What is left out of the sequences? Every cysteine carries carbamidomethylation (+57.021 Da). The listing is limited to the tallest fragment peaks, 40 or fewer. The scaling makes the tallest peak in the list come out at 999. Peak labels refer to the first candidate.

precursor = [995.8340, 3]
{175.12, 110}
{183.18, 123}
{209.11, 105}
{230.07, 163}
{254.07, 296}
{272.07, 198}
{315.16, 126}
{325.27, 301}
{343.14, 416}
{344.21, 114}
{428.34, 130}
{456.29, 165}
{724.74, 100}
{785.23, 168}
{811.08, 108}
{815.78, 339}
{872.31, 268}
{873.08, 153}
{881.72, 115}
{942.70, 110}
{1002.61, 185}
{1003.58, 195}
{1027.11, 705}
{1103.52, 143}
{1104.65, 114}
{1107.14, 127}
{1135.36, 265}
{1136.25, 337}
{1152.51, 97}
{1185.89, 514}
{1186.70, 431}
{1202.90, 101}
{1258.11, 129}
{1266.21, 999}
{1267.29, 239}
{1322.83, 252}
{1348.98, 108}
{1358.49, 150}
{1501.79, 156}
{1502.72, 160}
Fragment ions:
m/z 1185.89: y22++
m/z 343.14: b4
m/z 815.78: y15++
m/z 325.27: b4-H2O
m/z 254.07: b3-H2O
m/z 872.31: y16++
m/z 1135.36: y21++
m/z 272.07: b3
m/z 1002.61: y9
m/z 456.29: b5
m/z 1502.72: y14 13C
m/z 1501.79: y14
m/z 1103.52: y10
m/z 428.34: a5
m/z 315.16: a4
m/z 183.18: b2-H2O
m/z 1104.65: y10 13C
m/z 175.12: y1
m/z 811.08: b16-H2O++
Candidates, best first:
  LSAALCTGCPVILKGPEDTPASCAELVR (confidence 90%)
Formula: C126H213N35O42S3 | Mass error: +1.1 ppm | Share of listed intensity explained: 46% | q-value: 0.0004 | Precursor neutral mass: 2984.480 Da | Residues the ladder does not order: L1-A3, G8-I12, G15-D18, P20-V27

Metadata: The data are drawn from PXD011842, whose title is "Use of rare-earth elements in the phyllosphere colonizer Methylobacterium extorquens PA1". This sample is of Methylorubrum extorquens PA1 origin. Conditions of this sample: strain: PA1; material: bacterial cells. Enzyme: trypsin. Spectra were recorded on Orbitrap Fusion using HCD fragmentation. MS2 resolution: low (0.5 m/z tolerance).